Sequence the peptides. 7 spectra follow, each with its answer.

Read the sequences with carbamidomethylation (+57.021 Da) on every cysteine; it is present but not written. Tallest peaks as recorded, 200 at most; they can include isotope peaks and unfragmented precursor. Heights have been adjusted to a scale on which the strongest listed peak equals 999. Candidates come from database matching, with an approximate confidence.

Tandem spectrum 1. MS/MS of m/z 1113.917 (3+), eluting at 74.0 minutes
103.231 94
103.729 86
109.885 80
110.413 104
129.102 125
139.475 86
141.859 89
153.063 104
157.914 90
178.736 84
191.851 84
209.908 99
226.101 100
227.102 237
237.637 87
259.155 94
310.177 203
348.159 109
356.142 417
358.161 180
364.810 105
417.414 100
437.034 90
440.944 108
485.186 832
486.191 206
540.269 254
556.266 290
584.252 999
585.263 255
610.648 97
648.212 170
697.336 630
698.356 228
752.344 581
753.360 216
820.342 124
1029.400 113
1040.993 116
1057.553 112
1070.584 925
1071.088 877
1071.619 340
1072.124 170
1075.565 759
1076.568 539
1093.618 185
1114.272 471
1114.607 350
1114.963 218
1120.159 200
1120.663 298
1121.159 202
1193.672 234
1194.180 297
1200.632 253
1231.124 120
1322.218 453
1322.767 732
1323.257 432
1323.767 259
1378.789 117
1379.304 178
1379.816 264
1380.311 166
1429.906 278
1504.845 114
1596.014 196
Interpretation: PEEEVIGTVM[Oxidation]VPGSQNNLLLKPLLPDTEYK
Match probability: 90%
Annotation: 584.252 -> b5 | 1070.584 -> y19++ | 1071.088 -> y19++ isotope | 485.186 -> b4 | 1075.565 -> y9 | 697.336 -> b6 | 752.344 -> y6 | 1076.568 -> y9 isotope | 1322.218 -> y24++ | 356.142 -> b3 | 540.269 -> y4 | 227.102 -> b2 | 486.191 -> b4 isotope | 310.177 -> y2 | 358.161 -> int. EEV | 129.102 -> y1-H2O | 1057.553 -> y9-H2O | 348.159 -> int. TVM[Oxidation]

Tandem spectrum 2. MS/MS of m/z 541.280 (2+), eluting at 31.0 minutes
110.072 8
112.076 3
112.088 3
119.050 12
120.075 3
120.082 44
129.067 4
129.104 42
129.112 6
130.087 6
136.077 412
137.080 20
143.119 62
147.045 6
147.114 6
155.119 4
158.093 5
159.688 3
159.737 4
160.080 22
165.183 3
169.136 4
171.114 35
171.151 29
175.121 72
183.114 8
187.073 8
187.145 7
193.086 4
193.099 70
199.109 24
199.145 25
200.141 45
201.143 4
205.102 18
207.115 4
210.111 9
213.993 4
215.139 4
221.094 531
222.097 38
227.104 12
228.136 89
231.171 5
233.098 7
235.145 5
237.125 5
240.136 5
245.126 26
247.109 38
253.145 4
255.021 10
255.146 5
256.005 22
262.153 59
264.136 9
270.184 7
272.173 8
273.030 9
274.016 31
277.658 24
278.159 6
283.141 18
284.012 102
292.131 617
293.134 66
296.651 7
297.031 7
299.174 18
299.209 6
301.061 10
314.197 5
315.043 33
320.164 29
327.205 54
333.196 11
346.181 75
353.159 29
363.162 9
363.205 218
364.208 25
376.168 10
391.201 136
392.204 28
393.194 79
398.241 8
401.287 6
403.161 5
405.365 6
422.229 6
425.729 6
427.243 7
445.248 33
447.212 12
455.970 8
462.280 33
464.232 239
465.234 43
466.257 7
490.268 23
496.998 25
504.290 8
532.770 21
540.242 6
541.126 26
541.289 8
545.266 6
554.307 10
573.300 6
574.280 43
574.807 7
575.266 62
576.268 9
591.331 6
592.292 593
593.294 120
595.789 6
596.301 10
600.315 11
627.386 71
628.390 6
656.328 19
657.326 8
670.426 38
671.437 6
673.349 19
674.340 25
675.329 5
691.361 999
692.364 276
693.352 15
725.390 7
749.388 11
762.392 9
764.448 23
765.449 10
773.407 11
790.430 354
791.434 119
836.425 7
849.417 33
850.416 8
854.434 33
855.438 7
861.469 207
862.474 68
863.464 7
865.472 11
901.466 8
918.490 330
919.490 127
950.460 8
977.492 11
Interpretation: YGAVVQAMSR
Match probability: 99%
Annotation: 691.361 -> y6 | 292.131 -> b3 | 592.292 -> y5 | 221.094 -> b2 | 136.077 -> imm Y | 790.430 -> y7 | 918.490 -> y9 | 692.364 -> y6 isotope | 464.232 -> y4 | 363.205 -> a4 | 861.469 -> y8 | 391.201 -> b4 | 919.490 -> y9 isotope | 593.294 -> y5 isotope | 791.434 -> y7 isotope | 228.136 -> int. VQ | 393.194 -> y3 | 346.181 -> y6++ | 175.121 -> y1 | 193.099 -> a2 | 862.474 -> y8 isotope | 293.134 -> b3 isotope | 143.119 -> int. AV-CO | 575.266 -> y5-NH3 | 262.153 -> y2 | 327.205 -> int. VVQ | 200.141 -> int. VQ-CO | 465.234 -> y4 isotope | 574.280 -> y5-H2O | 222.097 -> b2 isotope | 171.114 -> int. AV | 171.151 -> int. VV-CO | 392.204 -> b4 isotope | 245.126 -> y2-NH3 | 364.208 -> a4 isotope | 199.145 -> int. VV | 674.340 -> y6-NH3 | 490.268 -> b5 | 532.770 -> precursor-NH3++ | 137.080 -> imm Y isotope | 673.349 -> y6-H2O | 299.174 -> int. VQA | 773.407 -> y7-NH3 | 600.315 -> b6-H2O | 376.168 -> y3-NH3 | 576.268 -> y5-NH3 isotope | 264.136 -> a3 | 398.241 -> int. AVVQ | 901.466 -> y9-NH3 | 296.651 -> y5++ | 270.184 -> int. AVV | 422.229 -> y8-H2O++ | 158.093 -> y1-NH3 | 201.143 -> int. VQ-CO isotope | 129.067 -> int. GA | 112.088 -> imm R-NH3

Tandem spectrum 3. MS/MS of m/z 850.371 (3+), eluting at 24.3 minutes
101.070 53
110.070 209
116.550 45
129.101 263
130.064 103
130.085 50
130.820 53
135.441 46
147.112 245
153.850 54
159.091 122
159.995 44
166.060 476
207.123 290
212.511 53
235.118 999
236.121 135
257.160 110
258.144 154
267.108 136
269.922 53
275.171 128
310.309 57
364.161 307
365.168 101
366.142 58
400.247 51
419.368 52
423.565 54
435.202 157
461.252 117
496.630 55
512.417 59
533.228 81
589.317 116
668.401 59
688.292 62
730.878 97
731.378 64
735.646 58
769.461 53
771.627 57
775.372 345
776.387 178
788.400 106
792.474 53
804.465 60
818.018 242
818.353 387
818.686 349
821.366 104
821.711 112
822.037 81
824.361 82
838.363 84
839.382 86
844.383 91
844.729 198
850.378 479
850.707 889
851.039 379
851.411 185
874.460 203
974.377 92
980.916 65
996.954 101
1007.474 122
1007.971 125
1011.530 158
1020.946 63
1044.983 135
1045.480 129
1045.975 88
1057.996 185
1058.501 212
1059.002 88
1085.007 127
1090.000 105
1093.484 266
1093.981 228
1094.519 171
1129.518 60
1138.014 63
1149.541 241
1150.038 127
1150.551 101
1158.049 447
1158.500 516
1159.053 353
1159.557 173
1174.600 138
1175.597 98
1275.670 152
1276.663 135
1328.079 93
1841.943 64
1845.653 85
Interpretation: PHEATCYDDGKTYHVGEQWQK
Match probability: 99%
Annotation: 235.118 -> b2 | 850.707 -> precursor+++ isotope | 850.378 -> precursor+++ | 851.039 -> precursor+++ 2nd isotope | 775.372 -> y6 | 364.161 -> b3 | 207.123 -> a2 | 1093.484 -> y18++ | 129.101 -> y1-H2O | 147.112 -> y1 | 1093.981 -> y18++ isotope | 110.070 -> imm H | 874.460 -> y7 | 435.202 -> b4 | 258.144 -> y2-NH3 | 236.121 -> b2 isotope | 275.171 -> y2 | 159.091 -> imm W | 461.252 -> y3 | 589.317 -> y4 | 257.160 -> y2-H2O | 365.168 -> b3 isotope | 730.878 -> y12++ | 974.377 -> b8 | 844.383 -> precursor-H2O+++ | 980.916 -> b17++ | 731.378 -> y12++ isotope | 688.292 -> b12++ | 101.070 -> imm Q | 130.085 -> y1-NH3

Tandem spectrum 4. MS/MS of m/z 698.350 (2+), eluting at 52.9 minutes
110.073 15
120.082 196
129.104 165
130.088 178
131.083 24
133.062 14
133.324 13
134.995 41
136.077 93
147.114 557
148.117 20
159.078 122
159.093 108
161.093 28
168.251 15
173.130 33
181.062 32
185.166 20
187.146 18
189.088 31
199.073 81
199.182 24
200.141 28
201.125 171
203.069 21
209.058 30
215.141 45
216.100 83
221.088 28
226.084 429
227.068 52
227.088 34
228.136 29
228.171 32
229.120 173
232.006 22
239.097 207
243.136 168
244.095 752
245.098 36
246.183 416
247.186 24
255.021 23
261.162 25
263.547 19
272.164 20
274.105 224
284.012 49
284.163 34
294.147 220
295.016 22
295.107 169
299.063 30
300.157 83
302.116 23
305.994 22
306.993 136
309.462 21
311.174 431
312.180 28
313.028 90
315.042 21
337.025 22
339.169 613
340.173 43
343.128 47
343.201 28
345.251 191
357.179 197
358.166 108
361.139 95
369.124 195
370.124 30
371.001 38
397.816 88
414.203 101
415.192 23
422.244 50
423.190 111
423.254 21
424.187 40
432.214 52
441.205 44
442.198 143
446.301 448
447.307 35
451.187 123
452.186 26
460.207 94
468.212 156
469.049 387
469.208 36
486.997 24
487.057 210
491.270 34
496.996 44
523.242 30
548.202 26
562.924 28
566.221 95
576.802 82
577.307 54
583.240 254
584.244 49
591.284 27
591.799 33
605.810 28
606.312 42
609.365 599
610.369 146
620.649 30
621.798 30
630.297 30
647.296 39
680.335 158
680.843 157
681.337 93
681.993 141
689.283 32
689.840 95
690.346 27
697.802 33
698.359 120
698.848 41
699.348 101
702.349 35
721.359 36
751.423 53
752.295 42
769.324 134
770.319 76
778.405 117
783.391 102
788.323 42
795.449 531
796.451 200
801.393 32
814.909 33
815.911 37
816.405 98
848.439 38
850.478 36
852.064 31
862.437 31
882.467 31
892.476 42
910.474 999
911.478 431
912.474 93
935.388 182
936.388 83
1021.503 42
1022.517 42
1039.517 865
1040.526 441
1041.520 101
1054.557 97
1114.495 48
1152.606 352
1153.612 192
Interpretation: ENLEDWYTVVK
Match probability: 99%
Annotation: 910.474 -> y7 | 1039.517 -> y8 | 244.095 -> b2 | 339.169 -> b3-H2O | 609.365 -> y5 | 147.114 -> y1 | 795.449 -> y6 | 446.301 -> y4 | 1040.526 -> y8 isotope | 911.478 -> y7 isotope | 226.084 -> b2-H2O | 246.183 -> y2 | 1152.606 -> y9 | 583.240 -> b5-H2O | 796.451 -> y6 isotope | 357.179 -> b3 | 1153.612 -> y9 isotope | 345.251 -> y3 | 130.088 -> y1-NH3 | 201.125 -> int. TV | 243.136 -> int. LE | 129.104 -> y1-H2O | 468.212 -> b4-H2O | 610.369 -> y5 isotope | 769.324 -> b6-H2O | 159.093 -> imm W | 358.166 -> int. LED | 1041.520 -> y8 2nd isotope | 689.840 -> precursor-NH3++ | 136.077 -> imm Y | 912.474 -> y7 2nd isotope | 216.100 -> a2 | 576.802 -> y9++ | 577.307 -> y9++ isotope | 227.068 -> b2-NH3 | 584.244 -> b5-H2O isotope | 215.141 -> int. LE-CO | 340.173 -> b3-H2O isotope | 1021.503 -> y8-H2O | 245.098 -> b2 isotope | 447.307 -> y4 isotope | 227.088 -> b2-H2O isotope | 173.130 -> int. TV-CO | 228.171 -> y2-H2O | 228.136 -> int. NL | 200.141 -> int. NL-CO | 690.346 -> precursor-NH3++ isotope | 247.186 -> y2 isotope | 302.116 -> int. DW | 148.117 -> y1 isotope

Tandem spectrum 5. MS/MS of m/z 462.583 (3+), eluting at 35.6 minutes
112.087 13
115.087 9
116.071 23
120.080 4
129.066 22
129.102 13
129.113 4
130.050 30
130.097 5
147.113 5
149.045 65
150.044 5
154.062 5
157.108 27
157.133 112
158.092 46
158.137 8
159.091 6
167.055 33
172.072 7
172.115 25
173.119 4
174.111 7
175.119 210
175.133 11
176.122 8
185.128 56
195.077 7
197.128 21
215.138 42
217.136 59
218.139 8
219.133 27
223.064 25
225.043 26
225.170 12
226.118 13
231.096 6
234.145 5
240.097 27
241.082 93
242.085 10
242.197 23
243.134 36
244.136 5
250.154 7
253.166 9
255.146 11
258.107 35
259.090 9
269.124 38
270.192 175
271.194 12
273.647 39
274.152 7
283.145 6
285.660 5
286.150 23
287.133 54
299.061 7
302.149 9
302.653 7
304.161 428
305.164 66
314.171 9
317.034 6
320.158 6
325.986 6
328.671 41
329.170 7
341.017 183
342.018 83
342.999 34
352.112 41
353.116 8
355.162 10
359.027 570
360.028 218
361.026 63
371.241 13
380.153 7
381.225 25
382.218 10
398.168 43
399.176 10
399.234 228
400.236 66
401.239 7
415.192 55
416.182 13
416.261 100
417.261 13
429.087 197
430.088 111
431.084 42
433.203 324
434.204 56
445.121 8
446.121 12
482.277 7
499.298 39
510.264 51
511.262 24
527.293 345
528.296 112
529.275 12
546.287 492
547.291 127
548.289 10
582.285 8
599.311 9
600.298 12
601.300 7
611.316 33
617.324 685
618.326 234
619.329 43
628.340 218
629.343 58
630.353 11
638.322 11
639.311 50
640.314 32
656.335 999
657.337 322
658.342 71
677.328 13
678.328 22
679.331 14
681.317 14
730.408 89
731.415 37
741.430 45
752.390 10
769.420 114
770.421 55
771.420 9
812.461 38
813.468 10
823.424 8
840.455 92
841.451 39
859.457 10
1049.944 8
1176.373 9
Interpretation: RLEQELALEER
Match probability: 99%
Annotation: 656.335 -> b5 | 617.324 -> y5 | 546.287 -> y4 | 304.161 -> y2 | 527.293 -> b4 | 433.203 -> y3 | 657.337 -> b5 isotope | 618.326 -> y5 isotope | 399.234 -> b3 | 628.340 -> a5 | 175.119 -> y1 | 270.192 -> b2 | 547.291 -> y4 isotope | 769.420 -> b6 | 157.133 -> int. LA-CO | 528.296 -> b4 isotope | 241.082 -> int. EE-H2O | 840.455 -> b7 | 730.408 -> y6 | 658.342 -> b5 2nd isotope | 400.236 -> b3 isotope | 305.164 -> y2 isotope | 629.343 -> a5 isotope | 185.128 -> int. LA | 434.204 -> y3 isotope | 770.421 -> b6 isotope | 415.192 -> y3-H2O | 287.133 -> y2-NH3 | 510.264 -> b4-NH3 | 639.311 -> b5-NH3 | 158.092 -> y1-NH3 | 619.329 -> y5 2nd isotope | 215.138 -> int. LE-CO | 328.671 -> b5++ | 499.298 -> a4 | 841.451 -> b7 isotope | 273.647 -> y4++ | 812.461 -> a7 | 731.415 -> y6 isotope | 243.134 -> int. LE | 258.107 -> int. EQ | 640.314 -> b5-NH3 isotope | 240.097 -> int. EQ-H2O | 157.108 -> y1-H2O | 381.225 -> b3-H2O | 511.262 -> b4-NH3 isotope | 242.197 -> a2 | 286.150 -> y2-H2O | 112.087 -> imm R-NH3 | 371.241 -> a3 | 271.194 -> b2 isotope | 600.298 -> y5-NH3 | 638.322 -> b5-H2O | 255.146 -> b4-H2O++ | 548.289 -> y4 2nd isotope | 242.085 -> int. EE-H2O isotope | 813.468 -> a7 isotope | 752.390 -> b6-NH3 | 859.457 -> y7 | 253.166 -> b2-NH3 | 771.420 -> b6 2nd isotope | 314.171 -> int. ELA | 259.090 -> int. EE | 599.311 -> y5-H2O | 176.122 -> y1 isotope | 158.137 -> int. LA-CO isotope | 823.424 -> b7-NH3 | 329.170 -> b5++ isotope | 601.300 -> y5-NH3 isotope | 401.239 -> b3 2nd isotope | 320.158 -> b5-NH3++ | 231.096 -> int. EE-CO | 244.136 -> int. LE isotope | 129.113 -> a1

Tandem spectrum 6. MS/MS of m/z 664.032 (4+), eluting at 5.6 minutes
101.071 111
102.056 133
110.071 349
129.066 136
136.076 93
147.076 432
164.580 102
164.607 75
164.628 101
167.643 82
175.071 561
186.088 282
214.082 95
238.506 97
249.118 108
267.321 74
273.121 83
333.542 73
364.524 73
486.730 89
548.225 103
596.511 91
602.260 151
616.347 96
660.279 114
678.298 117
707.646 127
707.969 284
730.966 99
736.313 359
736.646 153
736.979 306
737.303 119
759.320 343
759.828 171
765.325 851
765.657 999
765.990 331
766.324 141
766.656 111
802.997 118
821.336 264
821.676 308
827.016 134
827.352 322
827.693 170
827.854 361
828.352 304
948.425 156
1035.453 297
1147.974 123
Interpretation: SSGQSSSYSQHGSGSGHSSGYGQHGSR
Match probability: 90%
Annotation: 765.657 -> y23+++ isotope | 765.325 -> y23+++ | 175.071 -> b2 | 147.076 -> a2 | 827.854 -> y17++ | 736.313 -> y22+++ | 110.071 -> imm H | 759.320 -> y16++ | 765.990 -> y23+++ 2nd isotope | 827.352 -> b26+++ isotope | 736.979 -> y22+++ 2nd isotope | 828.352 -> y17++ isotope | 1035.453 -> y10 | 186.088 -> int. GQ | 759.828 -> y16++ isotope | 827.693 -> b26+++ 2nd isotope | 948.425 -> y9 | 736.646 -> y22+++ isotope | 766.324 -> y23+++ 3rd isotope | 827.016 -> b26+++ | 678.298 -> y20+++ | 660.279 -> b14-H2O++ | 101.071 -> imm Q | 214.082 -> b3-H2O | 136.076 -> imm Y | 273.121 -> int. SGQ

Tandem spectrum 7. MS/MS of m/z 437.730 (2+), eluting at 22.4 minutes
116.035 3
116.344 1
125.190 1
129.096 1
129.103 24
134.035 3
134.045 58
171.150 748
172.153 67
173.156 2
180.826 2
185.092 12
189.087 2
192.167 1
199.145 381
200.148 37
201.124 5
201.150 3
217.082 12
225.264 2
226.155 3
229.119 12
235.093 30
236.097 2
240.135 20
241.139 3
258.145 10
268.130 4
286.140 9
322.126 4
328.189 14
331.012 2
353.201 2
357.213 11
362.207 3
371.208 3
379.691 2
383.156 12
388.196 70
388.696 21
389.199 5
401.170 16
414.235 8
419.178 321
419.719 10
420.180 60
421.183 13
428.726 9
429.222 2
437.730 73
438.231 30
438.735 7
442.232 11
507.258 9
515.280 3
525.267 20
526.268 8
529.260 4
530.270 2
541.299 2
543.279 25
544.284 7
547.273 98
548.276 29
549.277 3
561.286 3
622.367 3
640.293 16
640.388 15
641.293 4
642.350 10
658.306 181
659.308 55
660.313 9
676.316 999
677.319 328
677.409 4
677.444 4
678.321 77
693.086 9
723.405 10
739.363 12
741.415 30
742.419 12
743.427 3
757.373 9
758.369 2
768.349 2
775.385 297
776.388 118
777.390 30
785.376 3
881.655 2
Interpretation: VVEKPSTD
Match probability: 99%
Annotation: 676.316 -> y6 | 171.150 -> a2 | 199.145 -> b2 | 677.319 -> y6 isotope | 419.178 -> y4 | 775.385 -> y7 | 658.306 -> y6-H2O | 776.388 -> y7 isotope | 547.273 -> y5 | 678.321 -> y6 2nd isotope | 437.730 -> precursor++ | 388.196 -> y7++ | 172.153 -> a2 isotope | 420.180 -> y4 isotope | 134.045 -> y1 | 659.308 -> y6-H2O isotope | 200.148 -> b2 isotope | 438.231 -> precursor++ isotope | 235.093 -> y2 | 741.415 -> b7 | 777.390 -> y7 2nd isotope | 548.276 -> y5 isotope | 388.696 -> y7++ isotope | 240.135 -> int. EK-H2O | 401.170 -> y4-H2O | 328.189 -> b3 | 421.183 -> y4 2nd isotope | 217.082 -> y2-H2O | 185.092 -> int. PS | 742.419 -> b7 isotope | 229.119 -> int. VE | 357.213 -> int. VEK | 442.232 -> int. EKPS | 258.145 -> int. EK | 723.405 -> b7-H2O | 660.313 -> y6-H2O 2nd isotope | 286.140 -> int. PST | 757.373 -> y7-H2O | 428.726 -> precursor-H2O++ | 414.235 -> int. KPST | 438.735 -> precursor++ 2nd isotope | 201.124 -> int. VE-CO | 389.199 -> y7++ 2nd isotope | 268.130 -> int. PST-H2O | 529.260 -> y5-H2O | 322.126 -> y3 | 362.207 -> b7-H2O++ | 241.139 -> int. EK-H2O isotope | 226.155 -> int. KP | 371.208 -> b7++ | 116.035 -> y1-H2O | 743.427 -> b7 2nd isotope | 201.150 -> b2 2nd isotope | 549.277 -> y5 2nd isotope | 189.087 -> int. ST | 173.156 -> a2 2nd isotope | 236.097 -> y2 isotope

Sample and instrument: Sample from Homo sapiens. These are HCD spectra.